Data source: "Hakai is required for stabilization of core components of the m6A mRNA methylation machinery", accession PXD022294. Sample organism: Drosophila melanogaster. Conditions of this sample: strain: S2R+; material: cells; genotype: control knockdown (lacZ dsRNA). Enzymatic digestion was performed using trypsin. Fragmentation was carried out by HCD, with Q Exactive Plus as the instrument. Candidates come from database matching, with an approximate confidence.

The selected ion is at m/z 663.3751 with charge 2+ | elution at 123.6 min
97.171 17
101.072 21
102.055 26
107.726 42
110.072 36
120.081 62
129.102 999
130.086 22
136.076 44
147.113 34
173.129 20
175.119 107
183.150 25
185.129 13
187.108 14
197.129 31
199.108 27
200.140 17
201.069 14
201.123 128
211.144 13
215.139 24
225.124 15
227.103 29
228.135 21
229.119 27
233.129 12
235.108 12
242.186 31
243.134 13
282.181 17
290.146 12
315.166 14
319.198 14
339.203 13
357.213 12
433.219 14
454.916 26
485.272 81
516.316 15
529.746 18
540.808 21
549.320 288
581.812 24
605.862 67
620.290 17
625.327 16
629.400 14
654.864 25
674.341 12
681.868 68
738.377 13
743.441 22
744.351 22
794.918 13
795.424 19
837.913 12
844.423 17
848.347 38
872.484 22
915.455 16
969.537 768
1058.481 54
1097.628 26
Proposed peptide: DIKPENILIDR
Estimated confidence: 0.99
Competing matches: nothing close
Modified residues: none
Explained intensity: 48%
Backbone bonds with an ion: 9 of 10
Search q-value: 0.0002
Identified fragments: 102.06 = imm E; 175.12 = y1; 199.11 = PE-CO internal; 200.14 = NI-CO internal; 201.12 = a2; 227.10 = PE internal; 228.14 = NI internal; 229.12 = b2; 242.19 = IK internal; 290.15 = y2; 339.20 = b3-H2O; 357.21 = b3; 485.27 = y8^2; 516.32 = y4; 540.81 = y9-NH3^2; 549.32 = y9^2; 605.86 = y10^2; 629.40 = y5; 654.86 = p-NH3^2; 743.44 = y6; 872.48 = y7; 969.54 = y8; 1097.63 = y9
Probably mixed in: LSVQVIGHRPAGM(ox)PEPLC(nem)GEDTAK [z=4] - 147.11 = y1; 319.20 = y3; 620.29 = y6; 848.35 = y7; 1058.48 = y9